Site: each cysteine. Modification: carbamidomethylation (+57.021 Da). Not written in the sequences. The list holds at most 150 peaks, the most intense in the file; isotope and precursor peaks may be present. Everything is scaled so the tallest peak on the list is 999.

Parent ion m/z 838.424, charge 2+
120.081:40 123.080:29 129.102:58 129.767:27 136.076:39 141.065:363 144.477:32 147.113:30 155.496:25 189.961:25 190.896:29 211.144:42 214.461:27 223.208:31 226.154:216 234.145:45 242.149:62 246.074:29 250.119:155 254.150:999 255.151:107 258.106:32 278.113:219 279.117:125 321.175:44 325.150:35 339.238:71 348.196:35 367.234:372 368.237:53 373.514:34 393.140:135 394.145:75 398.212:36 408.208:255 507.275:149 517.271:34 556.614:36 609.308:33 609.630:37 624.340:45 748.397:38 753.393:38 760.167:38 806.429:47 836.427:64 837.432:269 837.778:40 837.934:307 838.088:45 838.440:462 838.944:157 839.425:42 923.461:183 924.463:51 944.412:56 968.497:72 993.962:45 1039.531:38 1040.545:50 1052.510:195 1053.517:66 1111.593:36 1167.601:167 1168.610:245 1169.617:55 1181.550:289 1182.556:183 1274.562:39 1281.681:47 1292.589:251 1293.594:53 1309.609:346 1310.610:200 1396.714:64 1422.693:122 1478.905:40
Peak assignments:
147.113  y1 +K
234.145  y2 +S
321.175  y3 +S
408.208  y4 +S
507.275  y5 +V
836.427  y8 +DTI
923.461  y9 +S
1052.510  y10 +E
1181.550  y11 +E
1309.609  y12 +Q
1422.693  y13 +I
141.065  b1 +(carb)-P
254.150  b2 +L
367.234  b3 +I
624.340  b5 +QE
129.102  y1-H2O
1292.589  y12-NH3
226.154  a2
339.238  a3
242.149  int(IQ)
258.106  int(QE)
255.151  b2 isotope
368.237  b3 isotope
924.463  y9 isotope
1053.517  y10 isotope
1182.556  y11 isotope
1293.594  y12-NH3 isotope
1310.610  y12 isotope
Match: (carb)-PLIQEESDTIVSSSK [99%]
Elemental formula: C70H118N18O29
Monoisotopic mass: 1674.8312 Da
Share of listed intensity explained: 56%
Species: Homo sapiens
Observed mass: 1674.833 Da

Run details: The sample material stems from Homo sapiens. Experimental condition: strain: U2OS; treatment: hydroxyurea; time: 2 h; extract: His10-SUMO-2 conjugate purification (denaturing). Proteolysis: trypsin. The spectra were recorded with HCD fragmentation.